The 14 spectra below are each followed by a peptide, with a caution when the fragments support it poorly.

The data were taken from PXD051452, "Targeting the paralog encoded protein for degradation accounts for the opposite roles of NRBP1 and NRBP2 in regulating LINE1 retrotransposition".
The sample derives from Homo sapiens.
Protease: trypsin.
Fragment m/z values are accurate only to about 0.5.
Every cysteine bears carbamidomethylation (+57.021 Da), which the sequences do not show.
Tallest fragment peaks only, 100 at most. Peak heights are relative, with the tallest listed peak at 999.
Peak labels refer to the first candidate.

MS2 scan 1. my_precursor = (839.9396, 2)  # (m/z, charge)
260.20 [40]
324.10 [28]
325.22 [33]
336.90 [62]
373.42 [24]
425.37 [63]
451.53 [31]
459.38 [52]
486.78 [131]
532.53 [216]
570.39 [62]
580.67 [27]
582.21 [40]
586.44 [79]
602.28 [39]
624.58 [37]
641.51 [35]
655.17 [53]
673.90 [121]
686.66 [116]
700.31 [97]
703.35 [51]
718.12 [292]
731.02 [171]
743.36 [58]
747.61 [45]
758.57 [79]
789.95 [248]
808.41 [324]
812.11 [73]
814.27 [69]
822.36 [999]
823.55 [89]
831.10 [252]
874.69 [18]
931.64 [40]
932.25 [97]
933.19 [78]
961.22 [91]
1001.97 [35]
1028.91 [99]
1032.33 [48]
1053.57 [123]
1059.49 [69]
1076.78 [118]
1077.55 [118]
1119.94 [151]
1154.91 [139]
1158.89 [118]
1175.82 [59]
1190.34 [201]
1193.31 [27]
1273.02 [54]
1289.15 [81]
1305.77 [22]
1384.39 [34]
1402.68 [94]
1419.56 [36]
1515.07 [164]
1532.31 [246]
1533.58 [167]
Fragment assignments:
260.20  y(2)
961.22  y(8)
1190.34  y(10)
718.12  b(6)
932.25  b(8)
1193.31  b(10)
1419.56  b(12)
1532.31  b(13)
1059.49  y(9)-17
324.10  b(3)-18
814.27  b(7)-17
Candidates:
1) [Delta:H(2)C(2)]-LSDFNDITNM[Oxidation]LLLK (85%)
PTMs: an acetaldehyde adduct on the N-terminus and oxidation on M10; Calculated monoisotopic mass: 1677.8648 Da; Protein: DNA-dependent protein kinase catalytic subunit (PRKDC, P78527); Organism: Homo sapiens

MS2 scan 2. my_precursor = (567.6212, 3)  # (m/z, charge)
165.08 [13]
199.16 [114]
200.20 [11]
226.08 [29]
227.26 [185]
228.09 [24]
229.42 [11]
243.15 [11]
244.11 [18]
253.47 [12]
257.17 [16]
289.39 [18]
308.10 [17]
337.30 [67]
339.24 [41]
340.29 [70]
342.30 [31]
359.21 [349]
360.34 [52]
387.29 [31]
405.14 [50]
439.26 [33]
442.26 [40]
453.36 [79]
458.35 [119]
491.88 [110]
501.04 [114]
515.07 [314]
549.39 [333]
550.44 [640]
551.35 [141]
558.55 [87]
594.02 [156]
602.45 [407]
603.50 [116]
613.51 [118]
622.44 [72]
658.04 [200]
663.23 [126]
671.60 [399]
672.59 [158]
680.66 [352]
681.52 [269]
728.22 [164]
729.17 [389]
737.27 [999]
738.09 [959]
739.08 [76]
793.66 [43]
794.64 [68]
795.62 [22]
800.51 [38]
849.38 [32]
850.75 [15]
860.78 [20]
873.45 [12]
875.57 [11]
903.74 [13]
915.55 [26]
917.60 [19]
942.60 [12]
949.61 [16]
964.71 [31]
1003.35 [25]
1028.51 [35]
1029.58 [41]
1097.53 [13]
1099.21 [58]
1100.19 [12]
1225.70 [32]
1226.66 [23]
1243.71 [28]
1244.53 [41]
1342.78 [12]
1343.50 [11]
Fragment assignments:
359.21  y(3)
602.45  y(5)
737.27  y(13)(2+)
671.60  b(12)(2+)
342.30  y(3)-17
663.23  b(12)-17(2+) or b(6)-18
728.22  b(13)(2+) or y(13)-18(2+)
360.34  y(3) M+1
Candidates:
1) ARGLPWQSSDQDIAR with an M+1 precursor (95%)
PTMs: none; Calculated monoisotopic mass: 1698.8438 Da; Protein: Epithelial splicing regulatory protein 1 (ESRP1, Q6NXG1); Organism: Homo sapiens

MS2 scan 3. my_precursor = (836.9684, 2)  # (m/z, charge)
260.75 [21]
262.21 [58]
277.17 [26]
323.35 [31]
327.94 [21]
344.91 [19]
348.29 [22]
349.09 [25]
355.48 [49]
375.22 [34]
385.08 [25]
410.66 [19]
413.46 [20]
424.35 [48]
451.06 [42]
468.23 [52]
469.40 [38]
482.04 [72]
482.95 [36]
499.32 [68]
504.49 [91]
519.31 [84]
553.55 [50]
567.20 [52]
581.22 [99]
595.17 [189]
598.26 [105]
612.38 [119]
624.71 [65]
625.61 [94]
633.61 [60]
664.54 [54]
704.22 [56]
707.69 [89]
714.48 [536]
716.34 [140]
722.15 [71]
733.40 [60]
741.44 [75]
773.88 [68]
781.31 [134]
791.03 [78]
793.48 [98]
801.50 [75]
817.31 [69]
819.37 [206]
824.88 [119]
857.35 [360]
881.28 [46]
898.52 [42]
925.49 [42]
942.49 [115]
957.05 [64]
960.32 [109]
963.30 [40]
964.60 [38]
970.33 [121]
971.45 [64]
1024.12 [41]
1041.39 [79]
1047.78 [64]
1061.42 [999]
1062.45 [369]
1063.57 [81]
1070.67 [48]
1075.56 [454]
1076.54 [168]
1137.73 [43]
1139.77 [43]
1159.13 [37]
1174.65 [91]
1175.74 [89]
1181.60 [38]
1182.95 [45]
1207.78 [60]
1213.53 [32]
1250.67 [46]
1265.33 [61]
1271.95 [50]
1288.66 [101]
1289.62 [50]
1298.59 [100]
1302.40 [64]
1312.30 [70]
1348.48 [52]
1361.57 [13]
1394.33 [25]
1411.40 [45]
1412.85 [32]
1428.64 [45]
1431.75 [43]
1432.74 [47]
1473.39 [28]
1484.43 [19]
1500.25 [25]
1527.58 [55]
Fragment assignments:
262.21  y(2)
375.22  y(3)
504.49  y(4)
716.34  y(6)
964.60  y(8)
1061.42  y(9)
1174.65  y(10)
1288.66  y(11)
1431.75  y(12)
385.08  b(4)
499.32  b(5)
612.38  b(6)
1070.67  b(10)
1298.59  b(12)
482.04  b(5)-17
595.17  b(6)-17
793.48  b(8)-17
1062.45  y(9) M+1
1289.62  y(11) M+1
1432.74  y(12) M+1
Candidates:
1) AAVE[Methyl]NLPTFLVELSR (90%)
PTMs: methylation on E4; Calculated monoisotopic mass: 1671.9196 Da; Protein: Importin subunit beta-1 (KPNB1, Q14974); Organism: Homo sapiens

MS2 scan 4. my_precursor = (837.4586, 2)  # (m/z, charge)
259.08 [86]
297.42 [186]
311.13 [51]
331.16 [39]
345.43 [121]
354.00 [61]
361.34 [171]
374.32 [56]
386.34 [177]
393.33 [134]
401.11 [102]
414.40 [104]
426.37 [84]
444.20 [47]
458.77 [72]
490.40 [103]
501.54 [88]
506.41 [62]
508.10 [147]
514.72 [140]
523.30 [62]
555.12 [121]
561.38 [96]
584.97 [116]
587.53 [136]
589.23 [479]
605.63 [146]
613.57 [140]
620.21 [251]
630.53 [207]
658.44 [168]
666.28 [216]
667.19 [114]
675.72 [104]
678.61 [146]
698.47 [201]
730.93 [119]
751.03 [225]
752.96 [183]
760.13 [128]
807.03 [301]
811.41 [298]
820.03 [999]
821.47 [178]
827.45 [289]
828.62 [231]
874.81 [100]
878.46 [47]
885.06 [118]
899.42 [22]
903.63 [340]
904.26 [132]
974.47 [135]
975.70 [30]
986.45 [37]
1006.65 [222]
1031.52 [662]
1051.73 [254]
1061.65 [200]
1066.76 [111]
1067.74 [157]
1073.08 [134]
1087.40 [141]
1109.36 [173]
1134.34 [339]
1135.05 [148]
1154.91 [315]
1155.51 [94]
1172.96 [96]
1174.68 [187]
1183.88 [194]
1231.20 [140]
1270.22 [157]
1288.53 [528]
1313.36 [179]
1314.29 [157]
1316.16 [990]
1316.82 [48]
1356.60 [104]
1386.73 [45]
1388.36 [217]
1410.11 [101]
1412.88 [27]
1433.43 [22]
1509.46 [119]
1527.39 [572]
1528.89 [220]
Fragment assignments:
361.34  y(3)
490.40  y(4)
589.23  y(5)
903.63  y(8)
974.47  y(9)
1061.65  y(10)
1174.68  y(11)
1288.53  y(13)
386.34  b(3)
613.57  b(6)
986.45  b(10)
259.08  a(2)
Candidates:
1) [Delta:H(2)C(2)]-IFVGGLSANTVVEDVK (85%)
PTMs: an acetaldehyde adduct on the N-terminus; Calculated monoisotopic mass: 1672.9036 Da; Protein: RNA-binding protein Musashi homolog 2 (MSI2, Q96DH6); Organism: Homo sapiens

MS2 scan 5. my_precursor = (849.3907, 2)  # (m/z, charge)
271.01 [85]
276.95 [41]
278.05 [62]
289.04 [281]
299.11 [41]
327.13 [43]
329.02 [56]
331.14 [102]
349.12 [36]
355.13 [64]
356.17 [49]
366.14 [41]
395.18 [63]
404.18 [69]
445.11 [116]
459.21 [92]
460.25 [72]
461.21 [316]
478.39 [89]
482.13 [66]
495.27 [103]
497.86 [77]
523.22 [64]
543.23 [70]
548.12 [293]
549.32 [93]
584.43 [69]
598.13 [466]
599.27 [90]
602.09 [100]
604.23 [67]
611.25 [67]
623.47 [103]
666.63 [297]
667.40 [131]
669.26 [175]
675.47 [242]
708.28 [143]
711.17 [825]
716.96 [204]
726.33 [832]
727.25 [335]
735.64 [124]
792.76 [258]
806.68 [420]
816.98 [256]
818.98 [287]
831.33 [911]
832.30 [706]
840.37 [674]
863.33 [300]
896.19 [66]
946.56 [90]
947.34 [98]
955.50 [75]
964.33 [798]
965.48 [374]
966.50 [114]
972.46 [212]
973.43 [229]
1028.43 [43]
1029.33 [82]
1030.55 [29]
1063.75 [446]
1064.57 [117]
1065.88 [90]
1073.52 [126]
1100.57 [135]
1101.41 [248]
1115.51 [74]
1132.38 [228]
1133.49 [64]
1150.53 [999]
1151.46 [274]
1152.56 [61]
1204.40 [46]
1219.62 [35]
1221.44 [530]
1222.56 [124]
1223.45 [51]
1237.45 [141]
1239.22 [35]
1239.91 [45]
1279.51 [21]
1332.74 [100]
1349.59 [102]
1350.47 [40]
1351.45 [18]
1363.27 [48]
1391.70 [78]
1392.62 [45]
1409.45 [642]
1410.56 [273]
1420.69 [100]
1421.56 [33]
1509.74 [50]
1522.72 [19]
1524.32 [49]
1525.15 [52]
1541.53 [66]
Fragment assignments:
289.04  y(3)
404.18  y(4)
461.21  y(5)
598.13  y(6)
669.26  y(7)
726.33  y(8)
863.33  y(9)
964.33  y(10)
1150.53  y(12)
1221.44  y(13)
611.25  y(13)(2+)
1349.59  y(14)
675.47  y(14)(2+)
1420.69  y(15)
711.17  y(15)(2+)
278.05  b(2)
349.12  b(3)
548.12  b(5)
972.46  b(9)
1029.33  b(10)
1237.45  b(12)
1409.45  b(14)
271.01  y(3)-18
708.28  y(8)-18
947.34  y(10)-17
1132.38  y(12)-18
1204.40  y(13)-17
331.14  b(3)-18
459.21  b(4)-18
1219.62  b(12)-18
840.37  p-18(2+)
549.32  b(5) M+1
599.27  y(6) M+1
727.25  y(8) M+1
965.48  y(10) M+1
1151.46  y(12) M+1
1222.56  y(13) M+1
1350.47  y(14) M+1
1410.56  b(14) M+1
1421.56  y(15) M+1
Candidates:
1) SW[Trp->Kynurenin]AQASVTHGAHGDGGR (90%)
PTMs: oxidation to kynurenine on W2; Calculated monoisotopic mass: 1696.7666 Da; Protein: Protein PRRC2A (PRRC2A, P48634); Organism: Homo sapiens

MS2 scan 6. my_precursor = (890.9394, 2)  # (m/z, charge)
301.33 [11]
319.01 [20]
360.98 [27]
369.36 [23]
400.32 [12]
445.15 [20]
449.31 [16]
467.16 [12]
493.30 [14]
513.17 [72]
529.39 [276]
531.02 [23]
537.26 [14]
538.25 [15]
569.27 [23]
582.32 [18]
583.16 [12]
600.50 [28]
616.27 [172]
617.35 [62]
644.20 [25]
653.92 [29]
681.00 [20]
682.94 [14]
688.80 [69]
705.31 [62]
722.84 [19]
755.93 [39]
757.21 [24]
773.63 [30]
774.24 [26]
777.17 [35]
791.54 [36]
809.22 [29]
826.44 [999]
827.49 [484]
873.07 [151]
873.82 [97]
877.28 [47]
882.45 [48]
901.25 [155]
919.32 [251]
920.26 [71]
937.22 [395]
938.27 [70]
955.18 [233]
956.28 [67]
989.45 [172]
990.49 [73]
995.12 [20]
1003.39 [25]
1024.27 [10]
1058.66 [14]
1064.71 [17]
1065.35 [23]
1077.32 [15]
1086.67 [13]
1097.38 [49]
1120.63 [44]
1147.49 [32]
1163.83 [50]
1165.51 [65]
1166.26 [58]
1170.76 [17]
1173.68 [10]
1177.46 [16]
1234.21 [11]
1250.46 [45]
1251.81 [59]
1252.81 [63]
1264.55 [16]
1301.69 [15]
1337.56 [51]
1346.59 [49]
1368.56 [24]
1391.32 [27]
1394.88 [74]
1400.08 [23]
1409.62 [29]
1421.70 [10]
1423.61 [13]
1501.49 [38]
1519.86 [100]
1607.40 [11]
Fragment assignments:
529.39  y(5)
616.27  y(6)
826.44  y(8)
989.45  y(9)
1337.56  y(13)
705.31  b(8)
955.18  b(10)
1165.51  b(12)
1519.86  b(16)
369.36  b(4)-18
513.17  b(6)-18
774.24  b(9)-18
937.22  b(10)-18
1147.49  b(12)-18
617.35  y(6) M+1
827.49  y(8) M+1
938.27  b(10)-18 M+1
956.28  b(10) M+1
990.49  y(9) M+1
Candidates:
1) [Delta:H(2)C(2)]-SSSVGSSSSYPISPAVSR (80%)

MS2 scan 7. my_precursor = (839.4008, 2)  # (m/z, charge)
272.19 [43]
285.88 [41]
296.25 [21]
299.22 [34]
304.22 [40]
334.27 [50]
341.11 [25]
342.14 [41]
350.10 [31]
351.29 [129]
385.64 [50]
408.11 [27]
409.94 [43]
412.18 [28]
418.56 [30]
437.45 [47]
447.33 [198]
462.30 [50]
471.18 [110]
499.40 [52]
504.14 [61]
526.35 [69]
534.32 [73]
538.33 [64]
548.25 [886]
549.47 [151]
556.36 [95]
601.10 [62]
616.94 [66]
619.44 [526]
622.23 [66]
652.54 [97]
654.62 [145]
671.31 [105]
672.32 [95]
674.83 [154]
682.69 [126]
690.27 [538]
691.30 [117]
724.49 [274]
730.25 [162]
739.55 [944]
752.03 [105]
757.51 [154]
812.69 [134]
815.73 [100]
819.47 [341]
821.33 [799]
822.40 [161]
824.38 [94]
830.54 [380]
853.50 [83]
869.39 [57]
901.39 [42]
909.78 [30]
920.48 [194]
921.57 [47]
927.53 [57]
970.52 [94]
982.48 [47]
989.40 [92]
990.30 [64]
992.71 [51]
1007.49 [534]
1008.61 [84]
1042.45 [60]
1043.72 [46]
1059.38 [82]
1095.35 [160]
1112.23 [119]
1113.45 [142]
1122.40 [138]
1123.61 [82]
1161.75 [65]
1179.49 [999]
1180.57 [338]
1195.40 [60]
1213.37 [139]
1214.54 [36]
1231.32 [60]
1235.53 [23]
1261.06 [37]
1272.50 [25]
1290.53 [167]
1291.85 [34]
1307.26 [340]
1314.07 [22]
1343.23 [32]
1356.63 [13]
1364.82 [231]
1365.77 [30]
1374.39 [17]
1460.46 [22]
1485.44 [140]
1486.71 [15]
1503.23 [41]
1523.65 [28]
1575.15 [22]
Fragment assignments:
304.22  y(2)
447.33  y(3)
548.25  y(4)
619.44  y(5)
690.27  y(6)
819.47  y(7)
920.48  y(8)
1007.49  y(9)
1122.40  y(10)
1179.49  y(11)
1307.26  y(12)
654.62  y(12)(2+)
1364.82  y(13)
682.69  y(13)(2+)
739.55  y(14)(2+)
499.40  b(5)
556.36  b(6)
671.31  b(7)
1059.38  b(11)
989.40  y(9)-18
1290.53  y(12)-17
296.25  b(3)-18
538.33  b(6)-18
970.52  b(10)-18
1042.45  b(11)-17
1113.45  b(12)-17
1356.63  b(14)-18
1486.71  b(15)-17
471.18  a(5)
830.54  p-18(2+)
691.30  y(6) M+1
921.57  y(8) M+1
990.30  y(9)-18 M+1
1008.61  y(9) M+1
1180.57  y(11) M+1
1365.77  y(13) M+1
Candidates:
1) LSLGQGDSTEAATE[Methyl]ER (85%)
2) LSLGQGDSTEAATEE[Methyl]R (5%)
PTMs: methylation on E14; Calculated monoisotopic mass: 1676.7853 Da; Protein: Protein FAM83H (FAM83H, Q6ZRV2); Organism: Homo sapiens

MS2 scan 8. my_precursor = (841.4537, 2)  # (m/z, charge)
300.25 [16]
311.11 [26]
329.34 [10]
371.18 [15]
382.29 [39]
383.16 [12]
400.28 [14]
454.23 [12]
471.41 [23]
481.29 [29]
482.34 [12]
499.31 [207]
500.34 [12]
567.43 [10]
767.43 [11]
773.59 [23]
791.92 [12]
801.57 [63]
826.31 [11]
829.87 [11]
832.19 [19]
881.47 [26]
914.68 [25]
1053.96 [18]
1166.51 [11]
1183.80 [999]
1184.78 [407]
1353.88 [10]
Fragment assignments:
801.57  y(7)
914.68  y(8)
1183.80  y(11)
400.28  b(4)
499.31  b(5)
881.47  b(9)
311.11  b(3)-18
382.29  b(4)-18
481.29  b(5)-18
471.41  a(5)
500.34  b(5) M+1
1184.78  y(11) M+1
Candidates:
1) EAQAVPATLPELE[Methyl]ATK (20%)
2) EAQAVPATLPE[Methyl]LEATK (20%)

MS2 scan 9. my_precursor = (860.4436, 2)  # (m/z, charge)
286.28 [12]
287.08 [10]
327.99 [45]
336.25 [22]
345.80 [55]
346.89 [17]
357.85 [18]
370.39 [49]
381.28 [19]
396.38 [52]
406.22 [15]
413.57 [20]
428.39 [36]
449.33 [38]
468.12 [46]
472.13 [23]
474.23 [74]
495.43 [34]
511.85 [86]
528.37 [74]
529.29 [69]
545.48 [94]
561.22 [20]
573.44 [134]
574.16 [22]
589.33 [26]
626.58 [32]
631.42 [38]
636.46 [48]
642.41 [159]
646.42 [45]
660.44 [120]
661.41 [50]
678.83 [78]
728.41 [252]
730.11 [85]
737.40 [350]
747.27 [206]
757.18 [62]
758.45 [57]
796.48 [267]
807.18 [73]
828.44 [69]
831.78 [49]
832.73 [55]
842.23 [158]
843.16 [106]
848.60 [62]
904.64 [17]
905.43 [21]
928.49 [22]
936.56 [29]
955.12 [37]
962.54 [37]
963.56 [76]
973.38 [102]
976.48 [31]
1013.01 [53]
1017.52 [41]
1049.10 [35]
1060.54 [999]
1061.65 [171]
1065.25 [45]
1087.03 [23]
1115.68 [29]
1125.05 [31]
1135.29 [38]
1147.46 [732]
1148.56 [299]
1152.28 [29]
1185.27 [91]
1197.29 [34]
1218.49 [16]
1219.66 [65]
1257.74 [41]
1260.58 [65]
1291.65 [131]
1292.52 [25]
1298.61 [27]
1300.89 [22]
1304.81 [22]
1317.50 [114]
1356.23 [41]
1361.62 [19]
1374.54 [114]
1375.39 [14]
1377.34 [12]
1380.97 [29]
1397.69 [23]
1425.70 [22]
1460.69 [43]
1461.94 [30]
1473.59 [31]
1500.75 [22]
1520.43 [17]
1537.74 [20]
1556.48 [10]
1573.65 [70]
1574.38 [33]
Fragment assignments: no assignments
Candidates: no peptide assigned

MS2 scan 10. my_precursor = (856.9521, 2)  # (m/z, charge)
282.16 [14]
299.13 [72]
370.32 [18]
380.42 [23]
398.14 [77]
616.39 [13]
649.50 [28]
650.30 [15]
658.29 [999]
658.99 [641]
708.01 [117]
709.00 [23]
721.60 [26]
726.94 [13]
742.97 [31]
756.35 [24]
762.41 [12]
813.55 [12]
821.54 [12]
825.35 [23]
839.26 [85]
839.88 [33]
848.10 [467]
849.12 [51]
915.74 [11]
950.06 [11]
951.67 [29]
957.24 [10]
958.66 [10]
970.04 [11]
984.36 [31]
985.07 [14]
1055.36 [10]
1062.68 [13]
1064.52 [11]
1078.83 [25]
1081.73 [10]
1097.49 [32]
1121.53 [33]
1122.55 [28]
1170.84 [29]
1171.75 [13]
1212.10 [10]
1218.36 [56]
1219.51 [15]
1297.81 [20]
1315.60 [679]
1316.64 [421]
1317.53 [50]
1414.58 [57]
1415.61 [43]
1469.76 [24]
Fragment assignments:
951.67  y(7)
1121.53  y(9)
1315.60  y(11)
658.29  y(11)(2+)
1414.58  y(12)
708.01  y(12)(2+)
299.13  b(3)
398.14  b(4)
762.41  b(8)
1297.81  y(11)-18
848.10  p-18(2+)
1122.55  y(9) M+1
1316.64  y(11) M+1
1415.61  y(12) M+1
Candidates:
1) QGIVPPGLTENELW[Trp->Kynurenin]R (80%)

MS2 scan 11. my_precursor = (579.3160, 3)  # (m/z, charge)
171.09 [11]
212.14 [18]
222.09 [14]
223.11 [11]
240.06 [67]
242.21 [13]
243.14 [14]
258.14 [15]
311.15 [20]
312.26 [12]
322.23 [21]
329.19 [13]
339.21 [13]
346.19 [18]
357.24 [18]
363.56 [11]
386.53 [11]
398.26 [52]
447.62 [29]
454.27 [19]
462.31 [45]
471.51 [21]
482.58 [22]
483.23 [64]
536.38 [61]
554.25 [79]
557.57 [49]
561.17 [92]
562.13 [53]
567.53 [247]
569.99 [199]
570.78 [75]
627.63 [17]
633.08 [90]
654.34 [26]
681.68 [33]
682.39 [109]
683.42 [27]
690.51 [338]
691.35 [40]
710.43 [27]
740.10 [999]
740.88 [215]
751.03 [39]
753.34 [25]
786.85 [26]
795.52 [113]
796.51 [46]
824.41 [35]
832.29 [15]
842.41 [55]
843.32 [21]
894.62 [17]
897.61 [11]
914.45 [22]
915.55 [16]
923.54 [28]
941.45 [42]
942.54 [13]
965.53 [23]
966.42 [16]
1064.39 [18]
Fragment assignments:
554.25  y(5)
682.39  y(6)
398.26  y(7)(2+)
965.53  y(9)
633.08  y(12)(2+)
690.51  y(13)(2+)
740.10  y(14)(2+)
842.41  b(8)
941.45  b(9)
240.06  b(2)-18
654.34  b(6)-18
753.34  b(7)-18
824.41  b(8)-18
923.54  b(9)-18
462.31  b(9)-18(2+)
795.52  y(7) or b(15)(2+)
683.42  y(6) M+1
843.32  b(8) M+1
942.54  b(9) M+1
966.42  y(9) M+1
Candidates:
1) [Acetyl]-SKVDEAVAVLQAHQAK (90%)
PTMs: acetylation on the N-terminus; Calculated monoisotopic mass: 1734.9264 Da

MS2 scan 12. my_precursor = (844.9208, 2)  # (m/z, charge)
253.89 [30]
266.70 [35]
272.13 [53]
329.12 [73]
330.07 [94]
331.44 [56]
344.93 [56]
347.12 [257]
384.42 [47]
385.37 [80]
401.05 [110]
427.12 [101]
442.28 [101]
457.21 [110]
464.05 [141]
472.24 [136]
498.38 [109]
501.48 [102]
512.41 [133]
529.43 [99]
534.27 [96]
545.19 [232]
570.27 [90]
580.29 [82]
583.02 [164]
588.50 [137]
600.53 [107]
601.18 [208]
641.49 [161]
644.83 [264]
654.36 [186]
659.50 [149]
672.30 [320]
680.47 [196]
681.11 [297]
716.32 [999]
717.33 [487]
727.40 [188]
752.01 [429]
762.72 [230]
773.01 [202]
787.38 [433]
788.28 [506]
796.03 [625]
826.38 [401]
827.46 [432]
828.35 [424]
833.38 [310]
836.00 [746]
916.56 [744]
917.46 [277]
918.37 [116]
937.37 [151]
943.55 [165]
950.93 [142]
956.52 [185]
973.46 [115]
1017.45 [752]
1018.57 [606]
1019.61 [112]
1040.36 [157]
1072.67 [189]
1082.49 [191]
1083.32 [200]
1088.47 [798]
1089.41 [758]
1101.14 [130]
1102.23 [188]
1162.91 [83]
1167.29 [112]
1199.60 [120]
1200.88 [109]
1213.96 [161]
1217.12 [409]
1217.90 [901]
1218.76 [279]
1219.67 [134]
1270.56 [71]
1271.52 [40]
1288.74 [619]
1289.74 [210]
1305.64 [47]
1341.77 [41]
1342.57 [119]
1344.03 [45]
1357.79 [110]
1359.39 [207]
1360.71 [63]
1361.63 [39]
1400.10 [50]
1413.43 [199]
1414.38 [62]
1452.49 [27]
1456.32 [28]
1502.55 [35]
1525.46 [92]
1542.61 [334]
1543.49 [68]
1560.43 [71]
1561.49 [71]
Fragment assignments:
347.12  y(3)
588.50  y(5)
659.50  y(6)
716.32  y(7)
916.56  y(9)
1017.45  y(10)
1088.47  y(11)
1217.90  y(12)
1288.74  y(13)
644.83  y(13)(2+)
680.47  y(14)(2+)
1502.55  y(15)
752.01  y(15)(2+)
787.38  y(16)(2+)
330.07  b(3)
401.05  b(4)
472.24  b(5)
601.18  b(6)
672.30  b(7)
973.46  b(10)
1342.57  b(14)
1542.61  b(16)
329.12  y(3)-18
457.21  y(4)-18
570.27  y(5)-18
1199.60  y(12)-18
1270.56  y(13)-18
1341.77  y(14)-18
654.36  b(7)-18
826.38  b(9)-18
1083.32  b(12)-18
836.00  p-18(2+)
717.33  y(7) M+1
917.46  y(9) M+1
1018.57  y(10) M+1
1218.76  y(12) M+1
1289.74  y(13) M+1
1543.49  b(16) M+1
Candidates:
1) DAE[Methyl]AAEATAEGALKAEK (90%)
PTMs: methylation on E3; Calculated monoisotopic mass: 1687.8265 Da; Protein: Nuclear receptor corepressor 2 (NCOR2, Q9Y618); Organism: Homo sapiens

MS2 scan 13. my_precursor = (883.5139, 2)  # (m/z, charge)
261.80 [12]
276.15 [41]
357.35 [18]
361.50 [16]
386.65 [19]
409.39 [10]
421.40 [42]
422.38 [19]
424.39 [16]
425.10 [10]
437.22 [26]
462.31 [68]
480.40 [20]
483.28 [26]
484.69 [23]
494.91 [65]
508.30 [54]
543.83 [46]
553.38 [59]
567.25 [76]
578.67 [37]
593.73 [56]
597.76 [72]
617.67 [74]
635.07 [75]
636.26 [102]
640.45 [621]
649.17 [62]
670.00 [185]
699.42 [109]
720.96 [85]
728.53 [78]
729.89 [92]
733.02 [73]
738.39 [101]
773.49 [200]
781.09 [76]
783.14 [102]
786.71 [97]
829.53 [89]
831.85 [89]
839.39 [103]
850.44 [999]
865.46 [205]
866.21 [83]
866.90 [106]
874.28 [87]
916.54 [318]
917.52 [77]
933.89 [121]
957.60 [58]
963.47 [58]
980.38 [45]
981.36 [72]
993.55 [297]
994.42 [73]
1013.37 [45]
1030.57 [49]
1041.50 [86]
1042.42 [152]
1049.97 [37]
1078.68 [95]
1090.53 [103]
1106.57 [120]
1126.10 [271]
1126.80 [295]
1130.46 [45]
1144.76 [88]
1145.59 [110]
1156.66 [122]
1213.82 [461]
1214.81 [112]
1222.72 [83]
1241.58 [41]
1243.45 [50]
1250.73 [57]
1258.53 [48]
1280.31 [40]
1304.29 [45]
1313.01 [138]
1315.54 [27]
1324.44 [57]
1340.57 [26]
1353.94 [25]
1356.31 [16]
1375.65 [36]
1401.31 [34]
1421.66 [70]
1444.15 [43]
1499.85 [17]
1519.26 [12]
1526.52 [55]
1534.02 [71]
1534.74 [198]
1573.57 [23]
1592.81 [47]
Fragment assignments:
640.45  y(6)
850.44  y(8)
993.55  y(9)
1156.66  y(10)
1213.82  y(11)
720.96  y(13)(2+)
553.38  b(5)
773.49  b(7)
916.54  b(8)
1126.80  b(10)
1421.66  b(13)
1534.74  b(14)
437.22  b(4)-17
917.52  b(8) M+1
994.42  y(9) M+1
1214.81  y(11) M+1
Candidates:
1) VLIQVGYE[Methyl]PLPPTIGR (90%)
PTMs: methylation on E8; Calculated monoisotopic mass: 1765.0138 Da; Protein: Mitochondrial carrier homolog 2 (MTCH2, Q9Y6C9); Organism: Homo sapiens

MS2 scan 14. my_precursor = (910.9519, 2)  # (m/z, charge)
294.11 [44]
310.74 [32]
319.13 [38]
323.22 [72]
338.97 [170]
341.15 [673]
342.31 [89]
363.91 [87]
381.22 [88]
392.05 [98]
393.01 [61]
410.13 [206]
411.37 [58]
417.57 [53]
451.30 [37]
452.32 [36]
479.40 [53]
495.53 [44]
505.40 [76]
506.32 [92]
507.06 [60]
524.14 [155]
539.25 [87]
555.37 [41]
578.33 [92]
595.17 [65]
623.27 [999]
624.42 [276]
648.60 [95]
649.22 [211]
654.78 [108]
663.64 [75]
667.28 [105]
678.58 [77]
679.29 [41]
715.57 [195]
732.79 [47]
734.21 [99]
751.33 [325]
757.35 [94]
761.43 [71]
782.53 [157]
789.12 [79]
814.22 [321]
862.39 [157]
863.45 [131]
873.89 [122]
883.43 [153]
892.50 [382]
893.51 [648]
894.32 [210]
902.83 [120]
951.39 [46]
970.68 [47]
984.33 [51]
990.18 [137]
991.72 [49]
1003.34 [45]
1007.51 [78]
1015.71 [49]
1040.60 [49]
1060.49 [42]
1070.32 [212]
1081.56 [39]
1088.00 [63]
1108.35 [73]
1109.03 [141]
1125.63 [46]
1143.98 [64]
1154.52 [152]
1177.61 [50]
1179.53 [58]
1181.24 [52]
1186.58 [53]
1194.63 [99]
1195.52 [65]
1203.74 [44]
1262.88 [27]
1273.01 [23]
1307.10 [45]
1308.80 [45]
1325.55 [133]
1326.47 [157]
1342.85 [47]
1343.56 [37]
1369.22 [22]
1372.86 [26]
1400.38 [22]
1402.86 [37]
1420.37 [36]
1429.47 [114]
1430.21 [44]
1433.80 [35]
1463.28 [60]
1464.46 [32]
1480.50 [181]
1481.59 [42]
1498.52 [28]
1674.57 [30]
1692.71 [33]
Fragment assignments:
392.05  y(3)
667.28  y(5)
991.72  y(8)
1177.61  y(10)
761.43  y(14)(2+)
1154.52  b(12)
1429.47  b(14)
649.22  y(5)-18
338.97  b(4)-18
883.43  b(10)-18
539.25  y(4) or b(6)-18
715.57  b(14)(2+) or b(8)
Candidates:
1) [Delta:H(2)C(2)]-SDAGISSADAPRKFNMK (35%)